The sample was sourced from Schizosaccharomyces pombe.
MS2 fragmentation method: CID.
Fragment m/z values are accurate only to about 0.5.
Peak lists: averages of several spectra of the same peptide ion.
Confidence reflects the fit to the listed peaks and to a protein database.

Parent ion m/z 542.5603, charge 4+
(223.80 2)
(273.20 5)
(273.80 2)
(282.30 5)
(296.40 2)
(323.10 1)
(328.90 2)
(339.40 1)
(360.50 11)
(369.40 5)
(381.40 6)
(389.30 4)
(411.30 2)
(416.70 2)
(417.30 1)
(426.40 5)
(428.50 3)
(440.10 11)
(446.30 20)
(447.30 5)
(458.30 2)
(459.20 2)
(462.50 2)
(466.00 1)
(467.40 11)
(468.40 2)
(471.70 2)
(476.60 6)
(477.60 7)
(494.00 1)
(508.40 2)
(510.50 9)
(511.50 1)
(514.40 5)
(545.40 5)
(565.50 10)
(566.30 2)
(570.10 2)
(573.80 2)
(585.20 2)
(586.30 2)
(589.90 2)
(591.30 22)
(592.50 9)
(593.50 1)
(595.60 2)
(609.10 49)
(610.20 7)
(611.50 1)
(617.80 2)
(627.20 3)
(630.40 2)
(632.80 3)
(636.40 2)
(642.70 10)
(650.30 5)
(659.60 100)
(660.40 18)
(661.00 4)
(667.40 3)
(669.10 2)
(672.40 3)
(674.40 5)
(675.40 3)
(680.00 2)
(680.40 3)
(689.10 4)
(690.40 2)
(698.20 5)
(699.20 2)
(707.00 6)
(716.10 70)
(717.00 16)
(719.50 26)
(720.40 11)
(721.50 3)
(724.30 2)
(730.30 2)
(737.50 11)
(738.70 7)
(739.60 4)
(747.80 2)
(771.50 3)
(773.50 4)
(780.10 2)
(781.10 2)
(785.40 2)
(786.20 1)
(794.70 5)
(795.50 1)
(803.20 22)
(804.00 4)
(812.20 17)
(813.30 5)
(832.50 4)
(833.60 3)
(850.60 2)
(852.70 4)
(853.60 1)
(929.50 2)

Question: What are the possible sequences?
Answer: ELRPLQITSAREVEVGGGKK (99%)

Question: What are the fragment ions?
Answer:
m/z 389.30: y4
m/z 440.10: y13^3
m/z 446.30: y5
m/z 447.30: y5 13C
m/z 545.40: y6
m/z 565.50: y11^2
m/z 591.30: b5-H2O
m/z 609.10: y12^2
m/z 642.70: y18^3
m/z 659.60: y13^2
m/z 674.40: y7
m/z 716.10: y14^2
m/z 719.50: b6-H2O
m/z 720.40: b6-H2O 13C
m/z 737.50: b6
m/z 773.50: y8
m/z 803.20: b14-H2O^2
m/z 812.20: b14^2
m/z 850.60: b7

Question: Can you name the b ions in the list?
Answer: b6, b7 and b14.

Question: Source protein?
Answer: Small ribosomal subunit protein eS7 (rps7, Q10101), residues 39 to 58.